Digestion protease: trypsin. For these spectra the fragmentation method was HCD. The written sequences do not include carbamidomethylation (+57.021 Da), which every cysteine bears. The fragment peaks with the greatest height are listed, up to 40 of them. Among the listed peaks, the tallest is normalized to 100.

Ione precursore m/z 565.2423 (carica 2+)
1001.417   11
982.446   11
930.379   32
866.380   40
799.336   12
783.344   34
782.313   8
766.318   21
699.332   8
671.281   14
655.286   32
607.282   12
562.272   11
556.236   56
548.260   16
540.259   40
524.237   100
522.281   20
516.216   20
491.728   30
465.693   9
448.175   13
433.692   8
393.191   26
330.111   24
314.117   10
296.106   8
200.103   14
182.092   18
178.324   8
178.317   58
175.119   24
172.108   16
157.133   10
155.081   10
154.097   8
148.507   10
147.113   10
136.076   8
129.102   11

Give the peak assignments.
[(175.119, "y1 +R"), (393.191, "y3 +SM"), (540.259, "y4 +F"), (655.286, "y5 +D"), (783.344, "y6 +Q"), (930.379, "y7 +M[Oxidation]"), (465.693, "y7^2"), (1001.417, "y8 +A"), (200.103, "b2 +QA"), (766.318, "y6-17"), (866.380, "y7-64"), (433.692, "y7-64^2"), (182.092, "b2-18"), (330.111, "b3-17"), (172.108, "a2"), (556.236, "prec-18^2")]

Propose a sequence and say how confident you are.
QAM[Oxidation]QDFSMR (confidence 0.99)

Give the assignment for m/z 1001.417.
Assignment for m/z 1001.417: y8, i.e. the last 8 residues (AMQDFSMR), charge 1+.

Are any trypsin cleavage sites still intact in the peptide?
No.

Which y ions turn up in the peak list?
y1, y3, y4, y5, y6, y7 and y8.

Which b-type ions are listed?
b2.